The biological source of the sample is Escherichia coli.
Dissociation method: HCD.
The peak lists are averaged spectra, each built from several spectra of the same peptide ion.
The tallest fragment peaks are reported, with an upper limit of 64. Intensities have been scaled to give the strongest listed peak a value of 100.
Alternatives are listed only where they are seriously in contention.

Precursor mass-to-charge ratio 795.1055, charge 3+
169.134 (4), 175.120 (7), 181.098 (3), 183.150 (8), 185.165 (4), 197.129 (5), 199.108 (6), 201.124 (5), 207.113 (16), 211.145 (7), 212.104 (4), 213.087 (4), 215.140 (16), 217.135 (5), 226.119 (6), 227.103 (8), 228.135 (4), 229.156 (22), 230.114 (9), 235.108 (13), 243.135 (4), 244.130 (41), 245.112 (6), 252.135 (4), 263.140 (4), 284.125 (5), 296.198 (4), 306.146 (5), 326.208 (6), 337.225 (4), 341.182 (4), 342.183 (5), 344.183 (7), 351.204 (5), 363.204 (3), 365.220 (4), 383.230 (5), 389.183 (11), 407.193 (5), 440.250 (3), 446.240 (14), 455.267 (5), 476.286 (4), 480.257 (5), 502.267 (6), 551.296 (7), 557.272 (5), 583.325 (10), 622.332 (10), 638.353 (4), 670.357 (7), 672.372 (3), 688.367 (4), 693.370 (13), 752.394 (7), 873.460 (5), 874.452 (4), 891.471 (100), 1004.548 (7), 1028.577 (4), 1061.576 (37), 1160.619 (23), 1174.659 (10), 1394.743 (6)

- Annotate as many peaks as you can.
  175.120 = y1, 181.098 = internal PT-H2O, 183.150 = internal LP-CO, 197.129 = internal TI-H2O, 199.108 = internal PT, 201.124 = internal IS, 207.113 = a2, 211.145 = internal LP, 215.140 = internal TI, 226.119 = internal TAA-H2O, 228.135 = internal GLG, 235.108 = b2, 244.130 = internal TAA, 306.146 = b3, 341.182 = internal PTAA, 383.230 = internal LPTA, 389.183 = b4-H2O, 407.193 = b4, 446.240 = y9^2, 480.257 = y4, 502.267 = b5-H2O, 551.296 = y5, 622.332 = y6, 688.367 = b7-H2O, 693.370 = y7, 873.460 = y9-H2O, 874.452 = y9-NH3, 891.471 = y9, 1004.548 = y10, 1028.577 = b11-H2O, 1061.576 = y11, 1174.659 = y12, 1394.743 = y14

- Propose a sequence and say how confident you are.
  SFATISVIGLGYIGLPTAAAFASR, 0.99

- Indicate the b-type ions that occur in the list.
  b2, b3 and b4.

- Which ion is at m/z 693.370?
  m/z 693.370 = y7; the last 7 residues (AAAFASR), charge 1+.

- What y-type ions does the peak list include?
  y1, y4, y5, y6, y7, y9, y10, y11, y12 and y14.

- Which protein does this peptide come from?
  UDP-N-acetyl-D-mannosamine dehydrogenase (wecC, P27829), residues 2 to 25.